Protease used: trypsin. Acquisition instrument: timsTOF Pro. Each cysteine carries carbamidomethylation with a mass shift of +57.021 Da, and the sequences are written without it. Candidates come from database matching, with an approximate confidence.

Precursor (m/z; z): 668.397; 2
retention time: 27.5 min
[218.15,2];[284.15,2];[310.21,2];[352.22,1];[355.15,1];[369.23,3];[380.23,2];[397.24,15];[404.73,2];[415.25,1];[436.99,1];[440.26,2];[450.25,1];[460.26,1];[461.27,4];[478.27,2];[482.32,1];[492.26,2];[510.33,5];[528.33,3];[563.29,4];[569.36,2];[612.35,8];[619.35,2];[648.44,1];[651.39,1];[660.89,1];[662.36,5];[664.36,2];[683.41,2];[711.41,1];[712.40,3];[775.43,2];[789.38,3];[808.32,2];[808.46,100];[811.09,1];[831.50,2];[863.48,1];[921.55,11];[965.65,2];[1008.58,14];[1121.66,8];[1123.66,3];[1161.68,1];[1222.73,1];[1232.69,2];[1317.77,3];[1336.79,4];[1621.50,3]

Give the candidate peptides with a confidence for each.
ITLSLPVATHGVK
Assignment confidence: 0.99
Runners-up: none

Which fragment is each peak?
y4 = 440.26; y6 = 612.35; y7 = 711.41; y8 = 808.46; y8²⁺ = 404.73; y9 = 921.55; y9²⁺ = 461.27; y10 = 1008.58; y11 = 1121.66; y12 = 1222.73; b4 = 415.25; b5 = 528.33; b3-H2O = 310.21; b4-H2O = 397.24; b5-H2O = 510.33; int. PVATHG = 563.29